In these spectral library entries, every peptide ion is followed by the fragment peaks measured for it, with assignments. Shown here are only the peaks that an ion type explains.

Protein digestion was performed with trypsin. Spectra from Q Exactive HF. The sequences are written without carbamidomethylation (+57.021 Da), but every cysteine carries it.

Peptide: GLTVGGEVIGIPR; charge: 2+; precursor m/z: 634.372
102.055=3 (imm(E)); 115.050=2 (internal-GG); 143.118=27 (a2); 171.112=28 (b2); 173.128=32 (internal-TV-CO); 175.118=15 (y1); 183.113=3 (internal-TV-H2O); 187.144=2 (internal-LT-CO); 197.130=3 (internal-LT-H2O); 201.123=13 (internal-TV);
214.117=3 (internal-VGG); 215.137=5 (internal-LT); 226.082=3 (internal-GGE-H2O); 244.093=2 (internal-GGE); 244.163=2 (a3); 254.150=41 (b3-H2O); 255.144=11 (y2-NH3); 272.168=35 (b3); 273.168=2 (b3 13C); 315.167=2 (internal-TVGG);
343.161=7 (internal-VGGE); 353.218=7 (b4-H2O); 410.238=2 (b5-H2O); 442.279=18 (y4); 555.360=12 (y5); 654.431=20 (y6); 783.474=6 (y7); 840.495=22 (y8); 897.513=100 (y9); 996.581=18 (b11);
1097.640=8 (y11)
How sure: 99%